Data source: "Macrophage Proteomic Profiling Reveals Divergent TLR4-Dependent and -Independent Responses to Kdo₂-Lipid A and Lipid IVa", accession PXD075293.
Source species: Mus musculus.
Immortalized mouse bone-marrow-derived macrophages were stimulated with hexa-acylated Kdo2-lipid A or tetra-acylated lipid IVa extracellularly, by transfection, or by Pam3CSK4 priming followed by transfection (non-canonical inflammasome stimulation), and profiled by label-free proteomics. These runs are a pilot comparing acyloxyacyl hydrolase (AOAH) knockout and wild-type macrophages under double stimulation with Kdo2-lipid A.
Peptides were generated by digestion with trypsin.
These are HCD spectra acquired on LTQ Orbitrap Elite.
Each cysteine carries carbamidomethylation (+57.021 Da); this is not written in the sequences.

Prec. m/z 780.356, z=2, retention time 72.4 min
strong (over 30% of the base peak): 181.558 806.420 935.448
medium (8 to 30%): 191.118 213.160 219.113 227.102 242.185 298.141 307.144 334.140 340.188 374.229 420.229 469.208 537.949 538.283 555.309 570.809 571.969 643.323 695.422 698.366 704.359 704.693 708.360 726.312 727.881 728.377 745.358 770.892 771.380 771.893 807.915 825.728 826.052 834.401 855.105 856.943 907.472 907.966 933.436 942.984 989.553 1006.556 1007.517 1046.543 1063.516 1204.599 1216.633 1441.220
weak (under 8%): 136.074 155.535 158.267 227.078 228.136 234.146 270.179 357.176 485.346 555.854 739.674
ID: FADYQTN[Deamidated]GEIICK (confidence 90%)
Molecular formula: C68H102N16O24S
Calculated mass: 1558.6974 Da
Cleavages seen: 7 of 12
Protein match: Interferon-induced helicase C domain-containing protein 1 (Ifih1, Q8R5F7)
Residues: 951-963
Observed mass: 1558.697 Da
Residues the ladder does not order: F1-A2, N7-I10, C12-K13
Marked peaks:
mz,ion
307.14,y(2)
420.23,y(3)
834.40,y(7)
935.45,y(8)
1063.52,y(9)
219.11,b(2)
334.14,b(3)
726.31,b(6)
191.12,a(2)
136.07,imm(Y)